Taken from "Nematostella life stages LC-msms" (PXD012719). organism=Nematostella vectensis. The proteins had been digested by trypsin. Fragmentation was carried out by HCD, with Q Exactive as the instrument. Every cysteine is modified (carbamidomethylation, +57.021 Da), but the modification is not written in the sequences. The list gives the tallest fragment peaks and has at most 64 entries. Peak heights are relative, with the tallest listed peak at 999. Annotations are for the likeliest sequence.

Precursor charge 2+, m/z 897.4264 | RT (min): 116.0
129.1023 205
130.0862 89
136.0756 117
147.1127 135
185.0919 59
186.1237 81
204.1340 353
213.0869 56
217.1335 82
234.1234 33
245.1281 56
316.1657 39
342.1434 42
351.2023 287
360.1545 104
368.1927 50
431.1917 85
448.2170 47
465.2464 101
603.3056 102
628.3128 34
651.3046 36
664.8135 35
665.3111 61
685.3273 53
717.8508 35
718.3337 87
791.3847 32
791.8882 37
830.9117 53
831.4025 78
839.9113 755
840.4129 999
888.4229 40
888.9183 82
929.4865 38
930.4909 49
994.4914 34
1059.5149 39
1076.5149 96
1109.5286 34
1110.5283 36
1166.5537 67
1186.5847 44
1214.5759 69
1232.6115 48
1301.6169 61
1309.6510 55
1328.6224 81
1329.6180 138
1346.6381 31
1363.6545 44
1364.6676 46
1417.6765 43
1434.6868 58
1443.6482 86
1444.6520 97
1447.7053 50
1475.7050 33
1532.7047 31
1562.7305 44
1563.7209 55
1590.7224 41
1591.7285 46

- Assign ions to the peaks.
  147.1127: y1 +K
204.1340: y2 +G
351.2023: y3 +F
465.2464: y4 +N
628.3128: y5 +Y
685.3273: y6 +G
1076.5149: y9 +PFF
1232.6115: y10 +R
1363.6545: y11 +M
1434.6868: y12 +A
717.8508: y12^2
791.3847: y13^2 +F
839.9113: y14^2 +P
213.0869: b2 +DP
360.1545: b3 +F
431.1917: b4 +A
718.3337: b6 +MR
1109.5286: b9 +PFF
1166.5537: b10 +G
1329.6180: b11 +Y
665.3111: b11^2
1443.6482: b12 +N
1590.7224: b13 +F
129.1023: y1-18
130.0862: y1-17
186.1237: y2-18
448.2170: y4-17
1346.6381: y11-17
1417.6765: y12-17
831.4025: y14-17^2
342.1434: b3-18
185.0919: a2
1301.6169: a11
1562.7305: a13
888.4229: p-18^2
888.9183: p-17^2
217.1335: internal PF-28
245.1281: internal PF
316.1657: internal PFA
603.3056: internal PFAMR
136.0756: Y immonium
791.8882: y13^2 iso1
840.4129: y14^2 iso1
1110.5283: b9 iso1
1364.6676: y11 iso1
1444.6520: b12 iso1
1563.7209: a13 iso1
1591.7285: b13 iso1

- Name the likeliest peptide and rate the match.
    DPFAMRPFFGYNFGK, secure, 99%

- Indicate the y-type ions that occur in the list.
  y1, y2, y3, y4, y5, y6, y9, y10, y11, y12, y13 and y14.